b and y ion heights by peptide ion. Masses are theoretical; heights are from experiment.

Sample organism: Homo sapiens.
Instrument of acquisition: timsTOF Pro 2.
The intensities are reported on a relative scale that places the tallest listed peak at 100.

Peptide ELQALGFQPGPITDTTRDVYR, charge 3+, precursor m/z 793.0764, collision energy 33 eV
{371.1925, 21} b3
{437.2507, 20} y3
{442.2296, 44} b4
{555.3137, 58} b5
{612.3351, 28} b6
{668.8464, 45} y11(2+)
{697.3572, 35} y12(2+)
{745.8835, 29} y13(2+)
{759.4036, 21} b7
{809.4265, 24} y6
{809.9128, 39} y14(2+)
{883.4470, 30} y15(2+)
{887.4622, 16} b8
{910.4741, 25} y7
{911.9578, 100} y16(2+)
{913.4758, 24} b17(2+)
{968.4998, 50} y17(2+)
{1004.0184, 35} y18(2+)
{1041.5364, 20} b10
{1068.0476, 25} y19(2+)
{1138.5891, 20} b11

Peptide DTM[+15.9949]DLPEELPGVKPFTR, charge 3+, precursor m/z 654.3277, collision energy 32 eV
{364.1173, 58} b3
{451.2664, 94} y8(2+)
{479.1443, 40} b4
{507.8084, 16} y9(2+)
{520.2878, 66} y4
{592.2283, 17} b5
{648.3828, 54} y5
{685.3774, 100} y12(2+)
{741.9194, 60} y13(2+)
{747.4512, 40} y6
{799.4329, 21} y14(2+)
{804.4727, 25} y7
{818.3237, 52} b7
{872.9506, 53} y15(2+)
{901.5254, 81} y8
{1272.6947, 9} y11

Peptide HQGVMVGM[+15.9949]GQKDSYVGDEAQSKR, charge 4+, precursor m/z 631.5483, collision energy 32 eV
{259.6559, 22} y4(2+)
{266.1248, 16} b2
{295.1745, 47} y5(2+)
{303.2139, 28} y2
{323.1462, 22} b3
{359.6957, 30} y6(2+)
{390.2459, 21} y3
{422.2146, 42} b4
{445.7200, 5} y8(2+)
{495.2542, 40} y9(2+)
{518.3045, 55} y4
{553.2551, 28} b5
{576.7858, 30} y10(2+)
{585.2814, 36} b11(2+)
{589.3416, 100} y5
{620.3018, 31} y11(2+)
{642.7948, 12} b12(2+)
{652.3235, 21} b6
{677.8153, 24} y12(2+)
{686.3109, 54} b13(2+)
{709.3450, 77} b7
{718.3842, 30} y6
{741.8628, 49} y13(2+)
{767.8425, 41} b14(2+)
{805.8921, 28} y14(2+)
{817.3767, 17} b15(2+)
{833.4112, 18} y7
{834.4028, 37} y15(2+)
{856.3804, 24} b8
{890.4326, 77} y8
{903.4009, 46} b17(2+)
{907.9205, 27} y16(2+)
{913.4019, 10} b9
{936.4313, 24} y17(2+)
{967.9222, 22} b18(2+)
{985.9655, 35} y18(2+)
{989.5010, 8} y9
{1041.4604, 38} b10
{1051.4857, 20} y19(2+)
{1152.5643, 15} y10
{1239.5964, 18} y11
{1354.6233, 33} y12

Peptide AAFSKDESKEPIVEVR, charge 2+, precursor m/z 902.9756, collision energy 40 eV
{615.3824, 56} y5
{712.4352, 100} y6
{841.4778, 35} y7
{964.4734, 75} b9
{1056.6047, 31} y9
{1093.5160, 43} b10
{1300.6743, 11} y11

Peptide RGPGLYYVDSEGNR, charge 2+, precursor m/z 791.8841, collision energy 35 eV
{346.1833, 100} y3
{562.2579, 89} y5
{644.3515, 80} b6
{906.4832, 30} b8
{1021.5101, 35} b9
{1102.4800, 28} y9
{1426.6598, 31} y13

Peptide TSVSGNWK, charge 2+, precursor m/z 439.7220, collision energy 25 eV
{288.1554, 18} b3
{333.1921, 22} y2
{447.2350, 24} y3
{504.2565, 25} y4
{591.2885, 94} y5
{690.3569, 100} y6
{777.3890, 53} y7

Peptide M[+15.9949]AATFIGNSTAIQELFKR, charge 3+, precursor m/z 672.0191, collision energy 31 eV
{290.1169, 8} b3
{391.1646, 20} b4
{410.7374, 25} y6(2+)
{538.2330, 22} b5
{553.3218, 10} y9(2+)
{563.3664, 37} y4
{651.3171, 12} b6
{653.8593, 27} y11(2+)
{682.3701, 100} y12(2+)
{692.4090, 10} y5
{738.9121, 50} y13(2+)
{812.4463, 61} y14(2+)
{820.4676, 19} y6
{862.9702, 25} y15(2+)
{898.4887, 31} y16(2+)
{933.5516, 18} y7
{934.0073, 22} y17(2+)
{1004.5887, 8} y8
{1105.6365, 14} y9
{1192.6685, 7} y10
{1363.7328, 12} y12

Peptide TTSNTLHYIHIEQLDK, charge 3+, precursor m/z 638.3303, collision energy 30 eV
{505.2253, 24} b5
{579.8113, 47} y9(2+)
{584.7909, 44} b10(2+)
{618.3093, 16} b6
{632.3250, 100} y5
{648.3408, 90} y10(2+)
{704.8828, 30} y11(2+)
{745.4091, 22} y6
{755.3682, 25} b7
{755.4066, 27} y12(2+)
{812.4281, 16} y13(2+)
{855.9441, 80} y14(2+)
{882.4680, 44} y7
{883.9390, 44} b15(2+)
{906.4680, 42} y15(2+)
{995.5520, 6} y8

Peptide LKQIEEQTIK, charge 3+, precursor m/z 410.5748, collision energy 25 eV
{242.1863, 90} b2
{260.1969, 85} y2
{306.6894, 82} b5(2+)
{361.2445, 21} y3
{370.2449, 50} b3
{371.2107, 45} b6(2+)
{483.3289, 61} b4
{485.7638, 10} b8(2+)
{489.3031, 42} y4
{558.8166, 70} y9(2+)
{612.3715, 68} b5
{618.3457, 100} y5
{741.4141, 40} b6
{747.3883, 46} y6
{860.4724, 51} y7
{970.5204, 24} b8
{988.5309, 94} y8

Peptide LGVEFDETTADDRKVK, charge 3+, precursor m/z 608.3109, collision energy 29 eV
{270.1812, 28} b3
{399.2238, 24} b4
{466.7616, 34} y8(2+)
{517.2855, 44} y9(2+)
{581.8068, 21} y10(2+)
{639.3203, 63} y11(2+)
{645.4042, 9} y5
{661.3192, 15} b6
{712.8544, 90} y12(2+)
{760.4312, 19} y6
{777.3757, 100} y13(2+)
{790.3618, 15} b7
{826.9099, 53} y14(2+)
{831.4683, 31} y7
{838.9099, 20} b15(2+)
{855.4207, 62} y15(2+)
{932.5160, 24} y8
{1033.5636, 9} y9
{1162.6062, 10} y10
{1178.5211, 8} b11
{1277.6332, 24} y11

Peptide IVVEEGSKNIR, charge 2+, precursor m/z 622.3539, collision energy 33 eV
{288.2030, 44} y2
{312.2282, 37} b3
{402.2459, 47} y3
{441.2708, 40} b4
{617.3729, 27} y5
{627.3348, 36} b6
{674.3944, 82} y6
{803.4370, 45} y7
{842.4618, 59} b8
{932.4796, 55} y8
{1031.5480, 100} y9
{1130.6165, 9} y10